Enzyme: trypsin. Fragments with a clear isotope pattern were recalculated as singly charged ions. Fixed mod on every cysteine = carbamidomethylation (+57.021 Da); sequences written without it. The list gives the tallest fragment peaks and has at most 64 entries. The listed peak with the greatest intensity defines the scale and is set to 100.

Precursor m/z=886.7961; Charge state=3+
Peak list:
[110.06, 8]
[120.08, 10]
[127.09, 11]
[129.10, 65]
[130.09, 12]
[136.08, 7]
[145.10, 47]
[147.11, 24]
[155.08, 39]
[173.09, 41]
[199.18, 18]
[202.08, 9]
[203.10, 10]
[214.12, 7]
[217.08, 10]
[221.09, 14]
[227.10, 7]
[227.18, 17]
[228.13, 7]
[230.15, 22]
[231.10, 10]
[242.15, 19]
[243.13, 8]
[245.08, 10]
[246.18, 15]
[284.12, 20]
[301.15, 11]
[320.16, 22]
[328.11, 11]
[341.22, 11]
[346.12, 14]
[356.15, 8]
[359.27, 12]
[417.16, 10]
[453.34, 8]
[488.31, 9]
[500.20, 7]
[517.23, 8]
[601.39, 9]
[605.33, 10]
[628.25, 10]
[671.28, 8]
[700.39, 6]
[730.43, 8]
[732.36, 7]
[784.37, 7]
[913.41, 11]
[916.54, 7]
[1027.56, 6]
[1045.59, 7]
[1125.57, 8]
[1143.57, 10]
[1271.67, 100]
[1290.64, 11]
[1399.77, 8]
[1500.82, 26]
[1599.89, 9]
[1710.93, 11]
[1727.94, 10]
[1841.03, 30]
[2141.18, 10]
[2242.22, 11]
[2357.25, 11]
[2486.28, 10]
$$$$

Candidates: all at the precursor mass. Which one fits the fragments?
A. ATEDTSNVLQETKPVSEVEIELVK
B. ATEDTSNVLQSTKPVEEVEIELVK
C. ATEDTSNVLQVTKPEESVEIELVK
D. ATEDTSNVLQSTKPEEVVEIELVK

The peptide is ATEDTSNVLQVTKPEESVEIELVK (C).

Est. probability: 0.99
Assignments: 147.11 y1; 246.18 y2; 359.27 y3; 488.31 y4; 601.39 y5; 730.43 y6; 916.54 y8; 1271.67 y11; 1399.77 y12; 700.39 y12(2+); 1500.82 y13; 1599.89 y14; 1727.94 y15; 1841.03 y16; 2141.18 y19; 2242.22 y20; 2357.25 y21; 2486.28 y22; 173.09 b2; 417.16 b4; 129.10 y1-H2O; 130.09 y1-NH3; 1710.93 y15-NH3; 155.08 b2-H2O; 284.12 b3-H2O; 500.20 b5-H2O; 145.10 a2; 202.08 int(SN); 203.10 int(TE-CO); 214.12 int(NV); 217.08 int(DT); 227.10 int(PE); 228.13 int(QV); 230.15 int(TK); 231.10 int(TE); 242.15 int(LQ); 243.13 int(EI); 245.08 int(ED); 301.15 int(SNV); 328.11 int(TED-H2O); 341.22 int(VLQ); 346.12 int(TED); 356.15 int(PEE)